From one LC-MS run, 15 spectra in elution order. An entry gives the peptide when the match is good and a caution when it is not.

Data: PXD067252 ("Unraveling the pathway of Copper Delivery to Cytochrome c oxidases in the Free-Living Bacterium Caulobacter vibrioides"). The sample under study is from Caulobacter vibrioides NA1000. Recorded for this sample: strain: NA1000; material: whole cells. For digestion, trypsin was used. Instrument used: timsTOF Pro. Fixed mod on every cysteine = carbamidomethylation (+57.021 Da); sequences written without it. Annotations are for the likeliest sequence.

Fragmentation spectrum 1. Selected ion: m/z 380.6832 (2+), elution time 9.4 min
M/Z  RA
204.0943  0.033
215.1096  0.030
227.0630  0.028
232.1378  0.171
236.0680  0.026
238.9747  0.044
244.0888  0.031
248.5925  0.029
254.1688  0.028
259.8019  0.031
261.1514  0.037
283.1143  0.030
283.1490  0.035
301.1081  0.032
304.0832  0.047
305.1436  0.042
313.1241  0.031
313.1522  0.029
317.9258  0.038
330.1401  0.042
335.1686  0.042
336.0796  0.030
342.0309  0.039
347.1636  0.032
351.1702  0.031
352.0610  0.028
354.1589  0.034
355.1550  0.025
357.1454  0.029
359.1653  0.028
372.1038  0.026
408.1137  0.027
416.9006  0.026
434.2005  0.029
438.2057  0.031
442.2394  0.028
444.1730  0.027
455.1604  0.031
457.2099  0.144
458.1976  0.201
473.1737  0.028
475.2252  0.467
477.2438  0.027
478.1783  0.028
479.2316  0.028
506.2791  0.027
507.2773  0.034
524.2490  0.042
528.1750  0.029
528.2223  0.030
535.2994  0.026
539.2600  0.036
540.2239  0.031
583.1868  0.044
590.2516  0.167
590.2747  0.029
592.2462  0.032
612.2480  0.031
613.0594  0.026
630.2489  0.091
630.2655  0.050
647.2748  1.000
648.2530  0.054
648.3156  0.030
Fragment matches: {"215.11": "y2-NH3", "232.14": "y2", "330.14": "y3-NH3", "347.16": "y3", "457.21": "y4-H2O", "458.20": "y4-NH3", "475.23": "y4", "590.25": "y5", "630.25": "y6-NH3", "647.27": "y6"}
Top candidate: IGDQDGR (secure)
Mass error: +0.9 ppm; Bonds covered: 5 of 6; Protein match: Major facilitator superfamily transporter (CCNA_00025, A0A0H3C3L7); Order not shown by the fragments: G6-R7

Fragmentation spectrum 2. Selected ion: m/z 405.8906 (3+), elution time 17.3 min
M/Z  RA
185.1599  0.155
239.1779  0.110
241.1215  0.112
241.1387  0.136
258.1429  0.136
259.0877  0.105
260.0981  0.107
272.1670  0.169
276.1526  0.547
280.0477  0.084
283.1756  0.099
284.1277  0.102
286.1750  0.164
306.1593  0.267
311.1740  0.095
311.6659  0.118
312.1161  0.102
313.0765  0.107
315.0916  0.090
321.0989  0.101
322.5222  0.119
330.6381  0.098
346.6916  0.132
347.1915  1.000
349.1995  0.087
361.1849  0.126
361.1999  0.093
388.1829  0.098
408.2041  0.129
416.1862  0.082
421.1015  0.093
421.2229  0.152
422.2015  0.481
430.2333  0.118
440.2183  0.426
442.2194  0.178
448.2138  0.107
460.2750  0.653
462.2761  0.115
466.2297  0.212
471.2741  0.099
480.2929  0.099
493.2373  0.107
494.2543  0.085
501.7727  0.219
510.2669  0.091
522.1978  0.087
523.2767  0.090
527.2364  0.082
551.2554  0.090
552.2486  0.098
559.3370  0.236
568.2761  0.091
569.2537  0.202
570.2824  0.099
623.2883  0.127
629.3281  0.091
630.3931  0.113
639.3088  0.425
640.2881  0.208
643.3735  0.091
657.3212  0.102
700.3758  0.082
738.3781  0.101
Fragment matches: {"258.14": "y2-H2O", "276.15": "y2", "311.17": "b3-NH3", "347.19": "y3", "440.22": "b4-NH3", "460.28": "y4", "559.34": "y5", "568.28": "b5-H2O", "569.25": "b5-NH3", "630.39": "y6", "639.31": "b6-H2O", "640.29": "b6-NH3", "657.32": "b6", "738.38": "b7-H2O"}
Top candidate: QAKEEAVLAEK (secure)
Mass error: -0.6 ppm; Bonds covered: 5 of 10; Protein match: ATP synthase subunit b (atpF, A0A0H3C3F7); Order not shown by the fragments: Q1-E5, E10-K11

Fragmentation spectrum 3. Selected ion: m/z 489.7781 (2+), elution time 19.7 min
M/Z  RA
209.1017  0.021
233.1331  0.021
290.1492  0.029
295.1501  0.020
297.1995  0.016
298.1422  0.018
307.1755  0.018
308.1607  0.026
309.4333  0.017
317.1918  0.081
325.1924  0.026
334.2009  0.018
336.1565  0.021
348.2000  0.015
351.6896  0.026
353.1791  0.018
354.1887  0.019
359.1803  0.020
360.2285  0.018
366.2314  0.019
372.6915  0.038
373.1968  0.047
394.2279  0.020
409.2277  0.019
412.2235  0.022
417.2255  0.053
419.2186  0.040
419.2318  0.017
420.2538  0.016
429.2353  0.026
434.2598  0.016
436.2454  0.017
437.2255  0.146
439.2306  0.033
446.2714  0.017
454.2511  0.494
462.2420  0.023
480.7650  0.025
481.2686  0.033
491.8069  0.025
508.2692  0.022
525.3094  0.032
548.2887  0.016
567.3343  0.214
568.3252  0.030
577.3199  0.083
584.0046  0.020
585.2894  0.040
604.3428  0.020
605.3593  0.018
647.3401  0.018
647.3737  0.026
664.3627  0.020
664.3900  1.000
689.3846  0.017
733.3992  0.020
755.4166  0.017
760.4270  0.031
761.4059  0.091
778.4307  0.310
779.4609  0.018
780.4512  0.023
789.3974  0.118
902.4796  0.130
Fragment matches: {"209.10": "HA internal", "298.14": "b3-NH3", "317.19": "y3", "348.20": "PIH internal", "412.22": "b4", "437.23": "y4-NH3", "454.25": "y4", "462.24": "NPIH internal", "480.77": "precursor-H2O++", "481.27": "precursor-NH3++", "508.27": "b5-NH3", "525.31": "b5", "567.33": "y5", "664.39": "y6", "733.40": "b7", "761.41": "y7-NH3", "778.43": "y7"}
Top candidate: SLNPIHAAR (secure)
Mass error: +1.0 ppm; Bonds covered: 6 of 8; Protein match: Tellurium resistance protein terB (CCNA_03795, A0A0H3CCK0); Order not shown by the fragments: S1-L2, A8-R9

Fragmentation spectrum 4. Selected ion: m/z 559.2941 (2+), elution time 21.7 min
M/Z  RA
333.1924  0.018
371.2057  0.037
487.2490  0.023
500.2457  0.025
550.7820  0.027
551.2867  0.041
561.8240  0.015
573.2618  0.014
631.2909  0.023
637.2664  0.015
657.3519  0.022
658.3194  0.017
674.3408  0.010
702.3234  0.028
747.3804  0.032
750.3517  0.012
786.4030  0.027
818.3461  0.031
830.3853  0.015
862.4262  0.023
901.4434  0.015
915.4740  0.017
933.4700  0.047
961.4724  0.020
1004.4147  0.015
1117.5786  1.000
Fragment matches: {"371.21": "b3", "500.25": "b4", "550.78": "precursor-NH3++", "631.29": "b5", "702.32": "b6", "747.38": "y6", "830.39": "b7", "961.47": "y8", "1117.58": "precursor"}
Top candidate: RVDEMAQLR (probable)
Mass error: +2.4 ppm; Bonds covered: 6 of 8; Protein match: DUF484 domain-containing protein (CCNA_00350, A0A0H3C6L2); Order not shown by the fragments: V2-D3, L8-R9
Probably co-isolated: GKFEGLGPDAK [z=2] - b3 333.19, y5 487.25, y7 657.35, y8 786.40, b9 901.44, y9 933.47

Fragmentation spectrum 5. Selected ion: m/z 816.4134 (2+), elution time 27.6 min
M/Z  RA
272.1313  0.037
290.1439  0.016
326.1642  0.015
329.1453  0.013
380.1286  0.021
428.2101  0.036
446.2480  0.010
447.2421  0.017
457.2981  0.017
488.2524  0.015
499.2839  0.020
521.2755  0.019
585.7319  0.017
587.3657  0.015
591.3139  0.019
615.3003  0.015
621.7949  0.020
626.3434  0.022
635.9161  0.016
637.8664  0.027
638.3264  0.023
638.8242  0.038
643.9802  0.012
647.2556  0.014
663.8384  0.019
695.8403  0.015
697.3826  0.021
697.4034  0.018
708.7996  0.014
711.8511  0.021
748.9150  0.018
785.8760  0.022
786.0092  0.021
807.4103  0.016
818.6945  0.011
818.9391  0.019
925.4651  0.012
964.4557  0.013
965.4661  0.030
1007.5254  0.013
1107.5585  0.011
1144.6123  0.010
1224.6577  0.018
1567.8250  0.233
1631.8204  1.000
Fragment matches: {"272.13": "y2-H2O", "290.14": "y2", "428.21": "b5", "446.25": "y3", "626.34": "b7", "638.33": "y12++", "663.84": "y13-CH4SO++", "695.84": "y13++", "697.38": "b8", "807.41": "precursor-H2O++"}
Top candidate: AAVDAVVAM(ox)GVADRDR (probable)
Mass error: +1.6 ppm; Bonds covered: 7 of 15; Protein match: Aminoacyl peptidase (CCNA_02753, A0A0H3C9W9); Order not shown by the fragments: A1-V3, M9-D13, D15-R16

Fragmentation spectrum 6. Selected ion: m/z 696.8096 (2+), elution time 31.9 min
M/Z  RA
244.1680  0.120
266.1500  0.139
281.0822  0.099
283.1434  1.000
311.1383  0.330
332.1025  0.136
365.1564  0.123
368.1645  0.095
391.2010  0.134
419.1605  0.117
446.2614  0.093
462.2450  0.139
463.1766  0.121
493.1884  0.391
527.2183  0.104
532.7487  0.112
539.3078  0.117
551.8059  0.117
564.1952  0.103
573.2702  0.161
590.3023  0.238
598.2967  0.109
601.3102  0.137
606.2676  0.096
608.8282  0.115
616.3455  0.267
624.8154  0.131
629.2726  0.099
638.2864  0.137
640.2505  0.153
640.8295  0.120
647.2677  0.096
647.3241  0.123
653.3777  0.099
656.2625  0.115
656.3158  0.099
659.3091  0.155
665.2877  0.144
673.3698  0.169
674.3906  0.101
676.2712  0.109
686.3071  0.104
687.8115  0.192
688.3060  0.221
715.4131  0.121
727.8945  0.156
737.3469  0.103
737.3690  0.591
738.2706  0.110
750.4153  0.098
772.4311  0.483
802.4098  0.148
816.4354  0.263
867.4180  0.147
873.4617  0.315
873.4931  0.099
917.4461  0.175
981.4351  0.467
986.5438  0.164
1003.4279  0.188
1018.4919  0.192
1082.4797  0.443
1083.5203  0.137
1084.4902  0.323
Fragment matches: {"244.17": "y2", "283.14": "a2", "311.14": "b2", "391.20": "y3", "462.25": "y4", "527.22": "b4", "532.75": "y9-H2O++", "573.27": "y5-NH3", "590.30": "y5", "606.27": "y10-H2O++", "656.26": "b5", "673.37": "y6-CH4SO", "687.81": "precursor-H2O++", "688.31": "precursor-NH3++", "737.37": "y6", "802.41": "y7-CH4SO", "917.45": "y8-CH4SO", "981.44": "y8", "1018.49": "y9-CH4SO", "1082.48": "y9"}
Top candidate: YFTDEFQAM(ox)PK (secure)
Mass error: -1.5 ppm; Bonds covered: 8 of 10; Protein match: UDP-galactopyranose mutase (CCNA_00465, A0A0H3C4Q9); Order not shown by the fragments: Y1-F2, P10-K11
Probably co-isolated: RPYTQGLGLETVGVTPDKR [z=3] - y5 616.35, y6 715.41, y7 772.43, b8 873.46, b9 986.54

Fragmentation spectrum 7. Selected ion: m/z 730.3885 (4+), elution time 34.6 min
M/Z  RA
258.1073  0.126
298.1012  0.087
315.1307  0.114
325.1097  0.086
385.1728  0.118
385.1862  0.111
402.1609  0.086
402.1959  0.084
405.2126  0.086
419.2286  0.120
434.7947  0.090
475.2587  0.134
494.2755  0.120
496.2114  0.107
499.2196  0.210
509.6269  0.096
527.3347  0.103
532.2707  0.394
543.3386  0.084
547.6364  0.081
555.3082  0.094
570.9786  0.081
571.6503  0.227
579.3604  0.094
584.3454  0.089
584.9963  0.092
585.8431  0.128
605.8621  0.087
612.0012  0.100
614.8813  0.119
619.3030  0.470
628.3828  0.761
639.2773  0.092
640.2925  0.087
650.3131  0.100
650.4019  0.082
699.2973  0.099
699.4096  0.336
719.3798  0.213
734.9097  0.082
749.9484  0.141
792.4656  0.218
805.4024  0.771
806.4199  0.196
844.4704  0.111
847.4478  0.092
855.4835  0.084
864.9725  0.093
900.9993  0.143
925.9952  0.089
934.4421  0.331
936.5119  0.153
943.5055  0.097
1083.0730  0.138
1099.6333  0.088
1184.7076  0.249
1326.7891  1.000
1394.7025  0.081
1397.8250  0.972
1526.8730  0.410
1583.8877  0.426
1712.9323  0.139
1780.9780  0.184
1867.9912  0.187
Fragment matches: {"258.11": "AEG internal", "315.13": "AEGG internal", "509.63": "b15+++", "532.27": "y6", "547.64": "b17+++", "584.35": "b11-NH3++", "619.30": "y7", "628.38": "b12++", "699.41": "b14++", "805.40": "y9", "934.44": "y10", "943.51": "b20++", "1184.71": "b11", "1326.79": "b13", "1397.83": "b14", "1526.87": "b15", "1583.89": "b16", "1780.98": "b19-H2O", "1867.99": "b20-H2O"}
Top candidate: KVITVRPTAFAAAAEGGSASVESVSGADAAK (probable)
Mass error: +3.6 ppm; Bonds covered: 12 of 30; Protein match: Electron transfer flavoprotein subunit alpha (CCNA_00763, A0A0H3C7R1); Order not shown by the fragments: K1-A11, S18-S20, S23-V24, G26-K31

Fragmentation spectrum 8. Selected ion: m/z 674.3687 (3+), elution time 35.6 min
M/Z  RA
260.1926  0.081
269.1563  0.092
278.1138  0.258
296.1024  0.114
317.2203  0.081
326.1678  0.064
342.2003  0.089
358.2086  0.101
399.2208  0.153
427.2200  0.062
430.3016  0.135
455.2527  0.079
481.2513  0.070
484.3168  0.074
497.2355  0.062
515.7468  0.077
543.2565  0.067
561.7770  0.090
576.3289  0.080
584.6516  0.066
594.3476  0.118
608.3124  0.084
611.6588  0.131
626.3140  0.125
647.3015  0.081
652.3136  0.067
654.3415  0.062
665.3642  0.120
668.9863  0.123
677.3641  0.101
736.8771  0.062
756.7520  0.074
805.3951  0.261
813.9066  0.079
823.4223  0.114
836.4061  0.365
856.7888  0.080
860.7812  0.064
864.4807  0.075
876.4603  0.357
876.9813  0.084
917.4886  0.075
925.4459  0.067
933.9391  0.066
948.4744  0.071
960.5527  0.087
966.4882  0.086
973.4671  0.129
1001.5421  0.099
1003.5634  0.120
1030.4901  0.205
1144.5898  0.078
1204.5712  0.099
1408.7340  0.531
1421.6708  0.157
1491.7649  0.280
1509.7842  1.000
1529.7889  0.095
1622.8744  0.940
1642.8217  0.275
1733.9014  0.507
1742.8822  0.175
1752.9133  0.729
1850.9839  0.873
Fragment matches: {"260.19": "y2", "317.22": "y3", "342.20": "VEL internal", "399.22": "b4", "430.30": "y4", "484.32": "y5-NH3", "864.48": "y8", "876.46": "y17++", "917.49": "y18-NH3++", "1001.54": "y9", "1408.73": "y14", "1491.76": "y15-H2O", "1509.78": "y15", "1622.87": "y16", "1733.90": "y17-H2O", "1850.98": "y18"}
Top candidate: AVVELTGGGVHHSFEAIGLK (secure)
Mass error: +5.0 ppm; Bonds covered: 10 of 19; Protein match: NAD/mycothiol-dependent formaldehyde dehydrogenase (CCNA_03124, A0A0H3CBH0); Order not shown by the fragments: A1-V2, G7-H11, S13-A16, L19-K20

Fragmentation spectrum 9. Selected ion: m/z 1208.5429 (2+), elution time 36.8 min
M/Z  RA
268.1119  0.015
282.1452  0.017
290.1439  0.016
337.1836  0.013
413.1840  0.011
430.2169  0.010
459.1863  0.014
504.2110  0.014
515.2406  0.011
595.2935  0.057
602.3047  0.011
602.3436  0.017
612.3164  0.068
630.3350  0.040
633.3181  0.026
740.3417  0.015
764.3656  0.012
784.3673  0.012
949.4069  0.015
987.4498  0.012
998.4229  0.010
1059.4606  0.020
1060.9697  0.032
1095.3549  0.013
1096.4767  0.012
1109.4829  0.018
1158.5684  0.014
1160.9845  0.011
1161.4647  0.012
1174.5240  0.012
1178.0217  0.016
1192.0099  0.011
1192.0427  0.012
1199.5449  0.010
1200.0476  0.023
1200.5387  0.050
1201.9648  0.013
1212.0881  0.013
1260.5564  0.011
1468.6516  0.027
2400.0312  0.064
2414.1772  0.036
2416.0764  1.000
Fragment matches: {"282.15": "b3-NH3", "290.14": "y2", "413.18": "b4-NH3", "430.22": "b4", "612.32": "b6-H2O", "630.34": "b6", "633.32": "y5", "784.37": "b8-NH3", "987.45": "b10", "1059.46": "y19++", "1199.54": "precursor-H2O++", "1200.05": "precursor-NH3++", "1200.54": "precursor-NH3++ isotope", "1468.65": "b14", "2416.08": "precursor"}
Top candidate: QAVMTVGNGEGNYFADEETLDR (probable)
Mass error: +2.6 ppm; Bonds covered: 7 of 21; Protein match: Phosphoribosylformylglycinamidine synthase subunit PurQ (purQ, Q9A5F3); Order not shown by the fragments: Q1-V3, T5-V6, G7-E10, G11-F14, A15-E17, E18-L20, D21-R22

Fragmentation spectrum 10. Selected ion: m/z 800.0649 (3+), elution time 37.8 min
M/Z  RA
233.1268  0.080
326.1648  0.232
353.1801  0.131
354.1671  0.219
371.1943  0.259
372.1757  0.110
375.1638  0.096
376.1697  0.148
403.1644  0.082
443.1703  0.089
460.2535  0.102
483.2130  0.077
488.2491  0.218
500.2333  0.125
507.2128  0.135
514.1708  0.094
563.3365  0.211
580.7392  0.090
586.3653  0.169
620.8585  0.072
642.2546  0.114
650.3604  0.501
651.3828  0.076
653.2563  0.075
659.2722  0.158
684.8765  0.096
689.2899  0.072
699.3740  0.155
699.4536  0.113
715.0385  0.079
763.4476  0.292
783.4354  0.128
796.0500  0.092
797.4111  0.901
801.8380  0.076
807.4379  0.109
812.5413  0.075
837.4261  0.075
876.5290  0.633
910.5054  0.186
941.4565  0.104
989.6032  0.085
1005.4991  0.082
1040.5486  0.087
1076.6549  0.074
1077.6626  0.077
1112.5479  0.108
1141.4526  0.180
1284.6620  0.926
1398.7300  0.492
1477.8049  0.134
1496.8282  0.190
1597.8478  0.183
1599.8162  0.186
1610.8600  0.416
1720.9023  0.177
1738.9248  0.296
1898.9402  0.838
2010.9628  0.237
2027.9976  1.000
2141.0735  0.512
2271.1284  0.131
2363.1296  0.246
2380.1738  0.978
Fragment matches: {"353.18": "b3-H2O", "354.17": "b3-NH3", "371.19": "b3", "372.18": "EIE internal", "403.16": "IEC internal", "483.21": "b4-NH3", "500.23": "b4", "563.34": "y4", "586.37": "y5-CH4SO", "642.25": "b5-H2O", "650.36": "y5", "684.88": "y11++", "699.45": "y6-CH4SO", "763.45": "y6", "797.41": "y13-NH3++", "812.54": "y7-CH4SO", "876.53": "y7", "941.46": "y15-NH3++", "989.60": "y8", "1005.50": "y16-H2O++", "1076.65": "y9", "1077.66": "y9 isotope", "1112.55": "b18++", "1141.45": "b9-H2O", "1496.83": "y12", "1610.86": "y13", "1720.90": "y14-H2O", "1738.92": "y14", "1898.94": "y15", "2010.96": "y16-NH3", "2028.00": "y16", "2141.07": "y17"}
Top candidate: QEIECQNQEYSLLLSIKM(ox)R (secure)
Mass error: +2.5 ppm; Bonds covered: 14 of 18; Protein match: Keratin, type I cytoskeletal 9 (KRT9, P35527); Order not shown by the fragments: Q1-E2, E9-Y10, I16-M18

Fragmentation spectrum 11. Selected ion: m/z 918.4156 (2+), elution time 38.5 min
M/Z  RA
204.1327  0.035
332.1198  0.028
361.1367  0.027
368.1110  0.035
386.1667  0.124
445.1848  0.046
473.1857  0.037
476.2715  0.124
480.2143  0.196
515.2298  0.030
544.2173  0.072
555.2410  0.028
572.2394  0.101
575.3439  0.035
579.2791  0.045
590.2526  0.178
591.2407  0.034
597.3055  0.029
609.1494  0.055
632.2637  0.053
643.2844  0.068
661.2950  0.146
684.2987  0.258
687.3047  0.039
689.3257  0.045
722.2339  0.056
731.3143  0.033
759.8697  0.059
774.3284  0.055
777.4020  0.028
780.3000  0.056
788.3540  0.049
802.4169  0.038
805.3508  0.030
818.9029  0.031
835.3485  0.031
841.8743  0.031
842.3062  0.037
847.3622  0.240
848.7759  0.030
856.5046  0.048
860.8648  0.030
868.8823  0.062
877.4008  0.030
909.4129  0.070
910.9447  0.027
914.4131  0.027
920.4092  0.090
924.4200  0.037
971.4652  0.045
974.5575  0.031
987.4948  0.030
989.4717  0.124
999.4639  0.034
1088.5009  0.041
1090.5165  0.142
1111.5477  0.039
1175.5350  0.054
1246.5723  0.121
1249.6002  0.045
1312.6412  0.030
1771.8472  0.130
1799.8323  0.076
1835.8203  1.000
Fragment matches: {"204.13": "y2", "386.17": "b5", "480.21": "y4", "572.24": "b7-H2O", "590.25": "b7", "643.28": "b8-H2O", "661.30": "b8", "684.30": "y6", "805.35": "b10", "847.36": "y7", "868.88": "y18++", "909.41": "precursor-H2O++", "971.47": "b12-H2O", "989.47": "b12", "1088.50": "y10", "1175.54": "y11", "1246.57": "y12", "1835.82": "precursor"}
Top candidate: VGGGDGFASGLAYGFM(ox)EGK (secure)
Mass error: -1.6 ppm; Bonds covered: 10 of 18; Protein match: 2-dehydro-3-deoxygluconokinase (CCNA_01563, A0A0H3C7R2); Order not shown by the fragments: G2-D5, G6-F7, L11-A12, G14-F15, M16-E17, G18-K19

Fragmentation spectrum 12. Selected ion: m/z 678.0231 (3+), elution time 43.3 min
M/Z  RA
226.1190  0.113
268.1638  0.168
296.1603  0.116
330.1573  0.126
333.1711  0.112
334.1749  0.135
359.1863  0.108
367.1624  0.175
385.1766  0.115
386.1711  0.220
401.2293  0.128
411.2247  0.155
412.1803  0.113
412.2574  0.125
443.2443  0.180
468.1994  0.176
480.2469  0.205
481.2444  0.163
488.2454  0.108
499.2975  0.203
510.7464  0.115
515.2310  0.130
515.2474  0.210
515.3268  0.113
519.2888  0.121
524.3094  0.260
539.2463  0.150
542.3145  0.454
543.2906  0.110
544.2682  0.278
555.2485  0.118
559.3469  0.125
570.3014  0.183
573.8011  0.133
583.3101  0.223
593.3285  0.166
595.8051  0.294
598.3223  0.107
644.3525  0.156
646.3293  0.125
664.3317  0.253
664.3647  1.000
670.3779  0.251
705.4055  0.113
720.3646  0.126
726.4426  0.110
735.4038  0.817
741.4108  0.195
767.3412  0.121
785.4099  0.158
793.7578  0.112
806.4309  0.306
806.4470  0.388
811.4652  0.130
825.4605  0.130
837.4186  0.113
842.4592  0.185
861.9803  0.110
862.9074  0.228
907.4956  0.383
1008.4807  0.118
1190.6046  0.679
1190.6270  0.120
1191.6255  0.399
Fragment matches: {"333.17": "y3", "443.24": "b4", "480.25": "y4", "524.31": "b5-H2O", "542.31": "b5", "593.33": "y5", "595.81": "y12++", "646.33": "y13++", "664.36": "y6", "670.38": "b6", "735.40": "y7", "741.41": "b7", "806.45": "y8", "837.42": "y17-NH3++", "842.46": "b8", "907.50": "y9", "1190.60": "y12"}
Top candidate: LLDTVQATPADTAAALFGEK (secure)
Mass error: -2.4 ppm; Bonds covered: 12 of 19; Protein match: Acetyltransferase (CCNA_00407, A0A0H3C5T4); Order not shown by the fragments: L1-T4, P9-D11, G18-K20

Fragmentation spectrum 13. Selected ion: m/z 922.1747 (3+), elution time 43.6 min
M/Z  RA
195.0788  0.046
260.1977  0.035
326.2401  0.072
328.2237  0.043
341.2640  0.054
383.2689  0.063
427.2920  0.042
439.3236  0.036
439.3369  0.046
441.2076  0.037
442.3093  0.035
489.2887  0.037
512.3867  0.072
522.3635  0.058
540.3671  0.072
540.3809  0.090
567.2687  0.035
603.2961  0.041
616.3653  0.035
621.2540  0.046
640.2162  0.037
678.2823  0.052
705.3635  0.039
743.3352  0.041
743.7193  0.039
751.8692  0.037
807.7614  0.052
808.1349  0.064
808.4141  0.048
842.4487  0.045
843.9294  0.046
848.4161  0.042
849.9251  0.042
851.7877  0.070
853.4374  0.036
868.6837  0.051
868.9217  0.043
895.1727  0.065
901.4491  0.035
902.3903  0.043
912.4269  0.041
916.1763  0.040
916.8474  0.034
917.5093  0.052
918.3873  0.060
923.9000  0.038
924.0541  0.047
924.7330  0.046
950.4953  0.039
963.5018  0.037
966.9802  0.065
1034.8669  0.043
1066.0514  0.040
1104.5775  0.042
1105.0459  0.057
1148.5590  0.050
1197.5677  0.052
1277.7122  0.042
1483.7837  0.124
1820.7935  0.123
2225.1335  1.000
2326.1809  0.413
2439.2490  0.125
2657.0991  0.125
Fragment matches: {"326.24": "b3", "328.22": "ILT internal", "427.29": "VILT internal", "439.32": "b4", "522.36": "b5-H2O", "540.38": "b5", "751.87": "y14++", "808.41": "y15++", "843.93": "y16++", "916.18": "precursor-H2O+++", "1066.05": "b21-H2O++", "1104.58": "y21-NH3++", "2225.13": "y21", "2326.18": "y22", "2439.25": "y23"}
Top candidate: LVILTPVVENAIAGDAM(ox)RPGDVLQTR (uncertain)

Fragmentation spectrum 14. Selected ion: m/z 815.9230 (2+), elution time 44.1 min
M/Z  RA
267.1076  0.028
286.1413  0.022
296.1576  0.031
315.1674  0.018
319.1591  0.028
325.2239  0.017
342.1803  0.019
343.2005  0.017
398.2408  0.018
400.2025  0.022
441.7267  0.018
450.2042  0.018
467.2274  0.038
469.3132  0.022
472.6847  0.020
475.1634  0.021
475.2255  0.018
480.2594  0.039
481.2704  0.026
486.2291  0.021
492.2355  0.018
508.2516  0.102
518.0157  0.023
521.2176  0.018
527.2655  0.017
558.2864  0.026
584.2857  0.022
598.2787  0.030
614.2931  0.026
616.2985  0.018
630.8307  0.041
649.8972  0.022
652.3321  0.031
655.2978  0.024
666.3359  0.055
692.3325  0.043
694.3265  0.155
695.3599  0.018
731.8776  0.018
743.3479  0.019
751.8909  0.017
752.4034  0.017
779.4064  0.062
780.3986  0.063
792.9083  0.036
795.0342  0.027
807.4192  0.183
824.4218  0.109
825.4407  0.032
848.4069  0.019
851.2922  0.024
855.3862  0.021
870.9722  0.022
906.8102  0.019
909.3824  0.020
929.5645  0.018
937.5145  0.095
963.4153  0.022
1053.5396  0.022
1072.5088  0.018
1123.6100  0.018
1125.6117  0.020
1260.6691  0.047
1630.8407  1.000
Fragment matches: {"450.20": "y3-NH3", "467.23": "y3", "480.26": "a5", "508.25": "b5", "614.29": "y4", "630.83": "y9++", "666.34": "a6", "694.33": "b6", "695.36": "y10++", "751.89": "y11++", "780.40": "y12++", "807.42": "b7", "824.42": "y6", "937.51": "y7", "1123.61": "y8", "1260.67": "y9", "1630.84": "precursor"}
Top candidate: AGLEHWLPLFYER (secure)
Mass error: +0.7 ppm; Bonds covered: 9 of 12; Protein match: Transcription-repair-coupling factor (mfd, A0A0H3C9F5); Order not shown by the fragments: P8-L9, Y11-R13

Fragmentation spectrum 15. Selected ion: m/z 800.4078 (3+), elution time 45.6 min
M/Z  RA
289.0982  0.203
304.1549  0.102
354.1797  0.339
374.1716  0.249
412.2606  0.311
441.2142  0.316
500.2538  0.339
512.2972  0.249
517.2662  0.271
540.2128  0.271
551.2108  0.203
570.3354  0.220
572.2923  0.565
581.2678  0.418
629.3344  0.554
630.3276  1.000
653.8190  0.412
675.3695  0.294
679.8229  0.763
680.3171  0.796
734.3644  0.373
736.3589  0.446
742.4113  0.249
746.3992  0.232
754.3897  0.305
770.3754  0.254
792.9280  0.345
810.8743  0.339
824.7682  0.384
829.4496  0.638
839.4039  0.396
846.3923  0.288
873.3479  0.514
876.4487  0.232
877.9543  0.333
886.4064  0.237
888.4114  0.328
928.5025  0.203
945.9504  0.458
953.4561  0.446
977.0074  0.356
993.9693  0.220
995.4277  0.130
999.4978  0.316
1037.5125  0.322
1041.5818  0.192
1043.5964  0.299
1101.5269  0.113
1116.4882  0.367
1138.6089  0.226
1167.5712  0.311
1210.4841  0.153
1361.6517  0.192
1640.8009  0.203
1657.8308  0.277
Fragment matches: {"512.30": "y9-H2O++", "629.33": "y5", "742.41": "y6", "792.93": "y14++", "829.45": "y7", "886.41": "b9", "928.50": "y8", "999.50": "b10", "1041.58": "y9", "1640.80": "b16-NH3", "1657.83": "b16"}
Top candidate: AGLETDDIALCQAIVSIPIDER (probable)
Mass error: -1.4 ppm; Bonds covered: 8 of 21; Protein match: LasT-family rRNA methylase (CCNA_02605, A0A0H3CB27); Order not shown by the fragments: A1-I8, C11-A13, P18-R22